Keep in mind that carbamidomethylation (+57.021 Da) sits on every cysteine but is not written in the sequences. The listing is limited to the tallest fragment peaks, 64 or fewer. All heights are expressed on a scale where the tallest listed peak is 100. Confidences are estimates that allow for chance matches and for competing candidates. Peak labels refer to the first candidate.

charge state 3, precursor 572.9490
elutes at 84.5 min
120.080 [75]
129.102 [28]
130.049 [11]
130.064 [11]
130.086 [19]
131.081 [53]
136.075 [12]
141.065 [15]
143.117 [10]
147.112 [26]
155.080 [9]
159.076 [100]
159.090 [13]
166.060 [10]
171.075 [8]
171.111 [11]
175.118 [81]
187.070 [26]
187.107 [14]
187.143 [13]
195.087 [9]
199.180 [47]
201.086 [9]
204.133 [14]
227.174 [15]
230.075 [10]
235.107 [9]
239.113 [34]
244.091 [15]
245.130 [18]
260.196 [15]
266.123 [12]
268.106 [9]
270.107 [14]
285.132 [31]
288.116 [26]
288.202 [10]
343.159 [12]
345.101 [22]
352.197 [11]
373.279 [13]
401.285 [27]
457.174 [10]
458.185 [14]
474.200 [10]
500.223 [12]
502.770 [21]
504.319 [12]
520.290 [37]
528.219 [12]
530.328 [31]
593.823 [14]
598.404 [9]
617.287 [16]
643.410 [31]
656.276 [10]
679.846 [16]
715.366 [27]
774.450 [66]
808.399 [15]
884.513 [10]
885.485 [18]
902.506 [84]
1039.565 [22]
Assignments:
m/z 175.118: y1
m/z 288.202: y2
m/z 401.285: y3
m/z 530.328: y4
m/z 643.410: y5
m/z 774.450: y6
m/z 902.506: y7
m/z 1039.565: y8
m/z 520.290: y8^2
m/z 593.823: y9^2
m/z 679.846: y11^2
m/z 715.366: y12^2
m/z 808.399: y14^2
m/z 159.076: b2
m/z 288.116: b3
m/z 885.485: y7-NH3
m/z 141.065: b2-H2O
m/z 270.107: b3-H2O
m/z 131.081: a2
m/z 187.070: internal GE
m/z 199.180: internal LL-CO
m/z 201.086: internal EA
m/z 227.174: internal LL
m/z 244.091: internal AGD
m/z 245.130: internal ML
m/z 266.123: internal HQ
m/z 285.132: internal FH
m/z 528.219: internal DFHQ
m/z 120.080: imm(F)
Likeliest peptide: TGEAGDFHQMLELLR - 0.99
Mods: none
Elemental formula: C74H117N21O24S
Precursor error: -2.9 ppm
Explained intensity: 67%
Backbone bonds with an ion: 13 of 14
Protein match: Response regulator, LuxR family (NITMOv2_3972, A0A0K2GHE4)
Residues: 30-44
Species: Nitrospira moscoviensis
Measured neutral mass: 1715.825 Da
Stretches of unproven order: G5-D6

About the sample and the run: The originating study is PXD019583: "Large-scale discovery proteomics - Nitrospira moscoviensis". The sample derives from Nitrospira moscoviensis. The sample: run type: fraction series; strain: M-1; genome: NZ_CP011801.1; material: cells; medium: NOB mineral salts medium with nitrite; setting: membrane bioreactor, steady state; extract: soluble protein fraction, high pH reversed-phase fractionated; fraction: high pH fraction 6. Proteins were proteolysed with trypsin. Measured on Q Exactive.